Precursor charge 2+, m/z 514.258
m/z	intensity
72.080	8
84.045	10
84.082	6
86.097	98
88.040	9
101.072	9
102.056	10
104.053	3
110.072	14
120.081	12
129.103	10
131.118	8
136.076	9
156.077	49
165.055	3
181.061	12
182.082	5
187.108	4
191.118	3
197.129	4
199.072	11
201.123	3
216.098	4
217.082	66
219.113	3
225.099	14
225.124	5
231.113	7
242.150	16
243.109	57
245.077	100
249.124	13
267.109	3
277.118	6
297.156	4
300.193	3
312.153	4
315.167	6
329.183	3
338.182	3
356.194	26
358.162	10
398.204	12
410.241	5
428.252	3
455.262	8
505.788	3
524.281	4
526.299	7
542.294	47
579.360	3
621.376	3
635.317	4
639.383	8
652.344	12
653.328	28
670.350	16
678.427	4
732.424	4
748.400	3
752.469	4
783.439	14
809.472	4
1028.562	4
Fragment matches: 72.08 V immonium, 84.05 E-18 immonium, 86.10 L/I immonium, 88.04 a_1, 101.07 Q immonium, 102.06 E immonium, 110.07 H immonium, 156.08 y_1, 187.11 int(SV), 201.12 int(IS), 216.10 int(QS), 217.08 a_2, 225.10 y_2-18, 242.15 int(LQ), 243.11 y_2, 245.08 b_2, 297.16 int(QSV-18), 300.19 int(SVI), 315.17 int(QSV), 329.18 int(LQS), 338.18 y_3-18, 356.19 y_3, 358.16 b_3, 428.25 int(LQSV), 455.26 y_4, 524.28 y_5-18, 542.29 y_5, 652.34 y_6-18, 653.33 y_6-17, 670.35 y_6, 783.44 y_7
Call: DELQSVISH (very strong, 99%)
Modified residues: none
Elemental formula: C43H70N12O17
Backbone bonds with an ion: 7 of 8
Protein: Sorting nexin-4 (SNX4, O95219)
Protein's organism: Homo sapiens
Observed mass: 1026.501 Da
Order taken from the database: D1-E2

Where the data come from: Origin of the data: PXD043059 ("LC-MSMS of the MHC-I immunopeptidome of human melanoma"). Sample: Homo sapiens. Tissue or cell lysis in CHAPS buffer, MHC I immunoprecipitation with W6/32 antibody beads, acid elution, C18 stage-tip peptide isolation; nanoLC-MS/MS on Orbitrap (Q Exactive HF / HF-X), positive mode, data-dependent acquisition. Sample details: extract: MHC class I immunoprecipitated peptides. Digestion: none; peptides measured without protease treatment.